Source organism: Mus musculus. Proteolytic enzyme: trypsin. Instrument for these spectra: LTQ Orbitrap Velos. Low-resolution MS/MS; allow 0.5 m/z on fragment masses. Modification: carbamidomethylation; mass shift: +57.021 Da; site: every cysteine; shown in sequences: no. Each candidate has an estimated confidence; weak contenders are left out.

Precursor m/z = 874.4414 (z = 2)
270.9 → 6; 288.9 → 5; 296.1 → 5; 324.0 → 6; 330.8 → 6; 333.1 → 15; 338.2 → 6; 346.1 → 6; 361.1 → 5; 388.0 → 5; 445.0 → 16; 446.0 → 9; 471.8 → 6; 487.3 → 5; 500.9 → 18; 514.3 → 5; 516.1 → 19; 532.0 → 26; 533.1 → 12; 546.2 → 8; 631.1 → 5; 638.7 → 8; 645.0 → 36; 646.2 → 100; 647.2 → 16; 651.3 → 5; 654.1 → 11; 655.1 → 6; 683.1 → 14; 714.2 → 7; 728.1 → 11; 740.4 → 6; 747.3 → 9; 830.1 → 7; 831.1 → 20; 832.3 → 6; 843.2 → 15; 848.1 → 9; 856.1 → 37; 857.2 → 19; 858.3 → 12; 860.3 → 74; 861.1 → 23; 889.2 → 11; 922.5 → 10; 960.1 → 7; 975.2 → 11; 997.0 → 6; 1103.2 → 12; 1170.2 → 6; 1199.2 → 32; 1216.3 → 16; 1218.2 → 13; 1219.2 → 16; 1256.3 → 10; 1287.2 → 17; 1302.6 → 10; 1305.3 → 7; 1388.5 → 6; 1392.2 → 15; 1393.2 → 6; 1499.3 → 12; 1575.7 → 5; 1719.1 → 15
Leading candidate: LKNSSDKDQSLGNWR
Est. probability: 99%
Error: +1.9 ppm
Backbone bonds with an ion: 7 of 14
From protein: Lamin-B2 (Lmnb2, P21619)
Protein's organism: Mus musculus
Residues whose order the peaks leave open: L1-N3, D6-K7, Q9-L11, G12-N13, W14-R15
Interpreted peaks:
361.1  y2
532.0  y4
860.3  y7
975.2  y8
1218.2  y10
1305.3  y11
1392.2  y12
1216.3  b11
714.2  y6-H2O
843.2  y7-NH3
1287.2  y11-H2O
1199.2  b11-NH3
1256.3  b12-NH3
645.0  y5 or b6
1103.2  y9 or b10
533.1  y4 iso1
861.1  y7 iso1
1393.2  y12 iso1